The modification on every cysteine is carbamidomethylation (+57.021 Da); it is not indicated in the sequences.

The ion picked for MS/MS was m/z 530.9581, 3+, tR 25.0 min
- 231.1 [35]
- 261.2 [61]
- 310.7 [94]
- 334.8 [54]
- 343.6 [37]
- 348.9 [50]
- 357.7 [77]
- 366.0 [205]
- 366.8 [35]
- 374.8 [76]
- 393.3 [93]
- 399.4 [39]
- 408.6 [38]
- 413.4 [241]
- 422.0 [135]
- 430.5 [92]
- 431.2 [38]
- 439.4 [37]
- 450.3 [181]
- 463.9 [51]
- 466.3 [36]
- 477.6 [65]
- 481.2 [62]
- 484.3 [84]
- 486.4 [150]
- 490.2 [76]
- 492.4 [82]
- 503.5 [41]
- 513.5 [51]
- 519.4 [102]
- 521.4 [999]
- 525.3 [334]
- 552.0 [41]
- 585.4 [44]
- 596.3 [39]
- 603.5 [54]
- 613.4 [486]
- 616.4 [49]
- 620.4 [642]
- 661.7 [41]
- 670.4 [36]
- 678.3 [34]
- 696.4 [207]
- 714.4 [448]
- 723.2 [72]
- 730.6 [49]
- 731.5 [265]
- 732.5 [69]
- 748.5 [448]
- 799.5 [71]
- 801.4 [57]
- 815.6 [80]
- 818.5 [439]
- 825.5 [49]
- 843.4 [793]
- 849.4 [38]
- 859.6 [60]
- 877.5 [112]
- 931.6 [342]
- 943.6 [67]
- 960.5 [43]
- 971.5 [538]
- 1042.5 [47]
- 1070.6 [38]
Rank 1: LRDVETEQVAFRK (prob. 0.98)
Modifications: none | Molecular formula: C69H115N21O22 | Theoretical neutral mass: 1589.8526 Da | Mass error: -0.1 ppm | Matched intensity: 69% | Cleavages seen: 7 of 12 | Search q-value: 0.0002 | Precursor neutral mass: 1589.852 Da | Order not fixed by the main ion series: L1-V4, F11-K13
Peak annotations:
- 231.1 [35] <none>
- 261.2 [61] <y4++>
- 310.7 [94] <y5++>
- 334.8 [54] <none>
- 343.6 [37] <none>
- 348.9 [50] <none>
- 357.7 [77] <none>
- 366.0 [205] <none>
- 366.8 [35] <none>
- 374.8 [76] <y6++>
- 393.3 [93] <none>
- 399.4 [39] <none>
- 408.6 [38] <none>
- 413.4 [241] <b7-H2O++>
- 422.0 [135] <b7++>
- 430.5 [92] <none>
- 431.2 [38] <none>
- 439.4 [37] <y7++>
- 450.3 [181] <y3>
- 463.9 [51] <none>
- 466.3 [36] <b4-H2O>
- 477.6 [65] <none>
- 481.2 [62] <none>
- 484.3 [84] <b4>
- 486.4 [150] <b8++>
- 490.2 [76] <none>
- 492.4 [82] <none>
- 503.5 [41] <none>
- 513.5 [51] <none>
- 519.4 [102] <none>
- 521.4 [999] <y4>
- 525.3 [334] <p-H2O+++>
- 552.0 [41] <none>
- 585.4 [44] <none>
- 596.3 [39] <b5-NH3>
- 603.5 [54] <none>
- 613.4 [486] <b5>
- 616.4 [49] <none>
- 620.4 [642] <y5>
- 661.7 [41] <none>
- 670.4 [36] <none>
- 678.3 [34] <none>
- 696.4 [207] <b6-H2O>
- 714.4 [448] <b6>
- 723.2 [72] <none>
- 730.6 [49] <none>
- 731.5 [265] <y6-NH3>
- 732.5 [69] <y6-NH3 13C>
- 748.5 [448] <y6>
- 799.5 [71] <none>
- 801.4 [57] <none>
- 815.6 [80] <none>
- 818.5 [439] <none>
- 825.5 [49] <none>
- 843.4 [793] <b7>
- 849.4 [38] <none>
- 859.6 [60] <none>
- 877.5 [112] <y7>
- 931.6 [342] <none>
- 943.6 [67] <none>
- 960.5 [43] <y8-H2O>
- 971.5 [538] <b8>
- 1042.5 [47] <none>
- 1070.6 [38] <b9>

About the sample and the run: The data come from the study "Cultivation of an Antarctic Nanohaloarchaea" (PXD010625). Sample details: run type: fraction series; organism: Candidatus Nanohaloarchaeum antarcticus with Halorubrum lacusprofundi (enrichment co-culture); material: cells (whole cell protein extract); extract: SDS-PAGE gel slice, in-gel trypsin digest; fraction: gel slice below 52 kDa. Cleavage enzyme: trypsin. Tandem mass spectra were obtained on Orbitrap Fusion Lumos. Expect fragment mass errors of up to 0.5 m/z.